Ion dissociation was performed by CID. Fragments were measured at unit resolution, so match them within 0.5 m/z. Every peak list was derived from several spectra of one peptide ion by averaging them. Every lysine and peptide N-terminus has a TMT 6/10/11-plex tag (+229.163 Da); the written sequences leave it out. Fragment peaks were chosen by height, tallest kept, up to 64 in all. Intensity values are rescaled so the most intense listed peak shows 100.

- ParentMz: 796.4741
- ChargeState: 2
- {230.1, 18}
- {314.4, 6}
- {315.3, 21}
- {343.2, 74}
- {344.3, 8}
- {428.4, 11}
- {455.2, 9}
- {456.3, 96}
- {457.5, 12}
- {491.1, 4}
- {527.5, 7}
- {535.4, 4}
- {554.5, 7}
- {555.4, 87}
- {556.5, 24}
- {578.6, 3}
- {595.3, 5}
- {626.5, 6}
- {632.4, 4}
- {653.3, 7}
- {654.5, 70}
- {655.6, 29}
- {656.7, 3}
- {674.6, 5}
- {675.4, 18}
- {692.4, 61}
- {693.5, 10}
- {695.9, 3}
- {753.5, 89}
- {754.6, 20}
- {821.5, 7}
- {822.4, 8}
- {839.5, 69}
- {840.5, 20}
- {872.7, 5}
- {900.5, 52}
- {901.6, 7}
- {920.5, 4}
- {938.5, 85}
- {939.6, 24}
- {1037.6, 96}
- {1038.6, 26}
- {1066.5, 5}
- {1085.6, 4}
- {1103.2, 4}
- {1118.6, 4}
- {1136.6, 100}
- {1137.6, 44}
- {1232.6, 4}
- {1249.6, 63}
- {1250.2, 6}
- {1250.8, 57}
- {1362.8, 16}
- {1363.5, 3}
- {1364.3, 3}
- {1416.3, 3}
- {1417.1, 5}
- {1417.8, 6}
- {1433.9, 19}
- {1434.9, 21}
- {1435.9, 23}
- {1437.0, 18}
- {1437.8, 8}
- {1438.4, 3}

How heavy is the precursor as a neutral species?
1590.934 Da, from (m/z − 1.00728) × 2.

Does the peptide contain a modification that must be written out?
The answer is no.

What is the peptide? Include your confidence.
1. LIVVVFPSFGER	99%

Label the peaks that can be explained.
1136.6 → y10
456.3 → b2
1037.6 → y9
753.5 → b5
555.4 → b3
938.5 → y8
343.2 → b1
654.5 → b4
839.5 → y7
1249.6 → y11
692.4 → y6
900.5 → b6
1137.6 → y10 iso1
655.6 → b4 iso1
1038.6 → y9 iso1
939.6 → y8 iso1
556.5 → b3 iso1
315.3 → a1
840.5 → y7 iso1
754.6 → b5 iso1
675.4 → y6-NH3
457.5 → b2 iso1
428.4 → a2
693.5 → y6 iso1
822.4 → y7-NH3
901.6 → b6 iso1
527.5 → a3
821.5 → y7-H2O
1417.8 → b11
626.5 → a4
595.3 → y5
1066.5 → b8-H2O
872.7 → a6
920.5 → y8-H2O
1118.6 → y10-H2O
1232.6 → y11-NH3

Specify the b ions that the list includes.
b1, b2, b3, b4, b5, b6 and b11.

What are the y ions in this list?
y5, y6, y7, y8, y9, y10 and y11.